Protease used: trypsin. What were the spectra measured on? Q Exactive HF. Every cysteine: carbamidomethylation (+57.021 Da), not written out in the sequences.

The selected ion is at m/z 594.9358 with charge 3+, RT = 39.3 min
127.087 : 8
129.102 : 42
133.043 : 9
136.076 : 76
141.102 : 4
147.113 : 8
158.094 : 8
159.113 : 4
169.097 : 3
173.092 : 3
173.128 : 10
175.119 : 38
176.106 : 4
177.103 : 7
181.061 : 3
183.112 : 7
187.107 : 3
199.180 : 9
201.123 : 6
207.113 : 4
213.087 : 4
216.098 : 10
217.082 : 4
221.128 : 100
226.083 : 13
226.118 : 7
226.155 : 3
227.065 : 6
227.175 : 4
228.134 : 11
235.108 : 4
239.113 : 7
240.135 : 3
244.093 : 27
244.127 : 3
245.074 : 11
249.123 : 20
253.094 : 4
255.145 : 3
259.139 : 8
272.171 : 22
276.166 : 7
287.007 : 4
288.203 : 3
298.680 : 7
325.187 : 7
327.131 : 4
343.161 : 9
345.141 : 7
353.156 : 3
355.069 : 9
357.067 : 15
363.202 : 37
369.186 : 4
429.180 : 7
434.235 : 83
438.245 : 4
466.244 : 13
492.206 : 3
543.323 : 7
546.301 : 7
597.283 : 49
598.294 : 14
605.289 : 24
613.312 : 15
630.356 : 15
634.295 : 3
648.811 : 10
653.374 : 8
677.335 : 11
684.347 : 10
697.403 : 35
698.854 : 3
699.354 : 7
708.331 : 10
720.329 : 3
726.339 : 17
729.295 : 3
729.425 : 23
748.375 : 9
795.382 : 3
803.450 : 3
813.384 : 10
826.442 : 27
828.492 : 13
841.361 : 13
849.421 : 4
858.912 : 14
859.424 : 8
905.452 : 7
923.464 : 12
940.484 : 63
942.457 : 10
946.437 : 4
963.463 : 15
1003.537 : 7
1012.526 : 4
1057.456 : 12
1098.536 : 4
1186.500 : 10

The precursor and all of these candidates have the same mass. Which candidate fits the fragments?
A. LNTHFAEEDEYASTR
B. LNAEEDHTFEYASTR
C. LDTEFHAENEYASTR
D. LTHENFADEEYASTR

It's A: LNTHFAEEDEYASTR.

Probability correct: 99%
Assigned peaks:
imm Y: 136.076
y1-NH3: 158.094
y1: 175.119
b2: 228.134
y2-NH3: 259.139
y2: 276.166
int NTH: 353.156
y3: 363.202
y4: 434.235
a4: 438.245
b4: 466.244
b5: 613.312
b6: 684.347
y6-H2O: 708.331
y6: 726.339
b7-H2O: 795.382
b7: 813.384
y7: 841.361
b9: 1057.456
b10: 1186.500
Probable co-eluting peptide: SSSVVVSGTPIR/2 at m/z 594.83, with y2 288.203, y5 543.323, y6 630.356, y7 729.425, y8 828.492